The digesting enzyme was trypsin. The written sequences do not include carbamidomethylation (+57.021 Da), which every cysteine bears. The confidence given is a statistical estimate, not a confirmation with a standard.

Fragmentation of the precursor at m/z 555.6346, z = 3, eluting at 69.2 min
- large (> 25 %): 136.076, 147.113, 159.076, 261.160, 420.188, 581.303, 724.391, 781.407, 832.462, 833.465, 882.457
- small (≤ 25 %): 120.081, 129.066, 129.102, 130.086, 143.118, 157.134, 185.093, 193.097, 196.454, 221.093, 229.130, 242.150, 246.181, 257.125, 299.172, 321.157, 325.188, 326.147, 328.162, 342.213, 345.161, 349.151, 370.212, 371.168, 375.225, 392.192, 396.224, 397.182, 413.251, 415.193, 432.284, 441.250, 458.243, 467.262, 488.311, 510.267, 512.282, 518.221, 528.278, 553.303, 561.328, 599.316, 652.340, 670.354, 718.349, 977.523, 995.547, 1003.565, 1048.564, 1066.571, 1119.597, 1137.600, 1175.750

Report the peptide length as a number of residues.
Number of residues: 18.

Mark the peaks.
147.113,y1 +K
246.181,y2 +V
432.284,y4 +SV
561.328,y5 +E
724.391,y6 +Y
781.407,y7 +G
882.457,y8 +T
995.547,y9 +L
1066.571,y10 +A
1137.600,y11 +A
159.076,b2 +SA
415.193,b6
528.278,b7 +L
599.316,b8 +A
670.354,b9 +A
129.102,y1-H2O
130.086,y1-NH3
977.523,y9-H2O
1048.564,y10-H2O
1119.597,y11-H2O
326.147,b5-H2O
397.182,b6-H2O
510.267,b7-H2O
581.303,b8-H2O
652.340,b9-H2O
129.066,int AG
193.097,int GY-CO
221.093,int GY
242.150,int GAL
257.125,int AAGG
299.172,int GGAL
136.076,imm Y

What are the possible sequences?
SAAGGALAALTGYESVVK 99%

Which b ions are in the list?
b2, b6, b7, b8 and b9.

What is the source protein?
UNC-45/Cro1/She4 central domain-containing protein (SMACR_08804, A0A8S8ZGG1), residues 609 to 626.

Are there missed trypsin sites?
Zero.